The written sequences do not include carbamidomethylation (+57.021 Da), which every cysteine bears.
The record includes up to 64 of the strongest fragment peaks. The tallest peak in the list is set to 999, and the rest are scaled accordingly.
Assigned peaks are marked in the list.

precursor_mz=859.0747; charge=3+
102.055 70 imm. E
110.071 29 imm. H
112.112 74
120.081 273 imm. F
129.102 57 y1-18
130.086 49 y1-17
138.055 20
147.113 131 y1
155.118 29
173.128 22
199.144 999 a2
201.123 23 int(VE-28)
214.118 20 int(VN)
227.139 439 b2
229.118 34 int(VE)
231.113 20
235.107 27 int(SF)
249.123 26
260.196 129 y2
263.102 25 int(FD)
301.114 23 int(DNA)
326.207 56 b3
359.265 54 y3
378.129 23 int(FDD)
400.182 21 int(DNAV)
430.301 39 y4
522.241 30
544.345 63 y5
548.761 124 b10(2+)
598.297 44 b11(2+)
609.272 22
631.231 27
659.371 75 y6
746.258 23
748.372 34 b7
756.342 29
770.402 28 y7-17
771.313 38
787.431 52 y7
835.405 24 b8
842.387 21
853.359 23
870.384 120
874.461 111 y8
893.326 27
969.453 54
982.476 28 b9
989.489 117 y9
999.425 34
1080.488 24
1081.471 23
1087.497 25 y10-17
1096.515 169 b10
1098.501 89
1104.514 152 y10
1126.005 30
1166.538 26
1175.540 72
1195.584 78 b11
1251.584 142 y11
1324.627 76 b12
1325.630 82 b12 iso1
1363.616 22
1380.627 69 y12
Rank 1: [+26.0157]-SIVNNGHSFNVEFDDSQDNAVLK
Probability correct: 0.85
Lower-ranked matches: something unlisted, 0.15
Calculated monoisotopic mass: 2574.1987 Da
Precursor mass error: +1.4 ppm
Bond coverage: 18 of 22
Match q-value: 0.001
Stretches of unproven order: S1-I2, N4-H7

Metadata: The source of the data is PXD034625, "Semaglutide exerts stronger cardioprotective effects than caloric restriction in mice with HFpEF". The material is from Mus musculus. Sample details: material: blood plasma. Proteolysis: trypsin. The peptide ions were fragmented by HCD.